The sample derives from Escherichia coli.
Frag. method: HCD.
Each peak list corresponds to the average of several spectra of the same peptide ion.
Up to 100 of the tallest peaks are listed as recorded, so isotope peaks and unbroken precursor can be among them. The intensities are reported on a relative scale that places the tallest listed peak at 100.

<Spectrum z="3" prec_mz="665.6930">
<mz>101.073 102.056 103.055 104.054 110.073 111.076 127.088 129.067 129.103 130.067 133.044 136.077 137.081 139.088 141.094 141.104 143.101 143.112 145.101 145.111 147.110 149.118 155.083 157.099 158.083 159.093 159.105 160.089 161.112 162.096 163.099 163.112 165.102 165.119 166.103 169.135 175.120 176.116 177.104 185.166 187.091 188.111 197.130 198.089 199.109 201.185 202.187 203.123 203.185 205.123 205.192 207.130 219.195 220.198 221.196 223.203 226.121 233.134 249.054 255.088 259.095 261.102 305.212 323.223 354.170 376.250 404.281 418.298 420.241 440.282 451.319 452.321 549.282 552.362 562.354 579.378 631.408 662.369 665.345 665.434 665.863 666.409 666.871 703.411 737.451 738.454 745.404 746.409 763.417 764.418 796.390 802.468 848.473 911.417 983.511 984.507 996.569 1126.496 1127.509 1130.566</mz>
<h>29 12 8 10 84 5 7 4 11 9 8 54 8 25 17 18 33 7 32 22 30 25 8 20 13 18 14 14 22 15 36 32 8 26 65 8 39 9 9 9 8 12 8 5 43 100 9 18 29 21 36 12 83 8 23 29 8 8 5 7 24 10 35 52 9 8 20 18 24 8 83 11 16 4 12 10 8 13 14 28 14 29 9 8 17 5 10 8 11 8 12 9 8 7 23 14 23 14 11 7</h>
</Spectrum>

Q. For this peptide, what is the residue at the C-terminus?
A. Lysine [K].

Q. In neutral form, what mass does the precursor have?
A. Evaluating 3 × (m/z − 1.00728) gives 1994.057 Da.

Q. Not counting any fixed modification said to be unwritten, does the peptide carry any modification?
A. Yes, an iTRAQ 8-plex tag on the N-terminus, deamidation on N1 and an iTRAQ 8-plex tag on K12.

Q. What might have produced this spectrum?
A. (itraq8)-N(deam)ELTYGFQSAQK(itraq8)
ID confidence: confident, 99%
Could also be: none close

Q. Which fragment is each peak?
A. 451.32 = y1; 136.08 = Imm-Y; 305.21 = intact tag; 101.07 = Imm-Q; 420.24 = b1; 983.51 = b6; 737.45 = y4; 549.28 = b2; 984.51 = b6 M+1; 662.37 = b3; 562.35 = y2-NH3; 102.06 = Imm-E; 763.42 = b4; 452.32 = y1 M+1; 579.38 = y2; 745.40 = b4-H2O; 764.42 = b4 M+1; 848.47 = y5-NH3; 746.41 = b4-H2O M+1; 137.08 = Imm-Y M+1; 1130.57 = b7; 738.45 = y4 M+1

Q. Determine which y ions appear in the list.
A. y1, y2 and y4.

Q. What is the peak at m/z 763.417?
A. That's b4 at m/z 763.417, in other words the first 4 residues (NELT), charge 1+.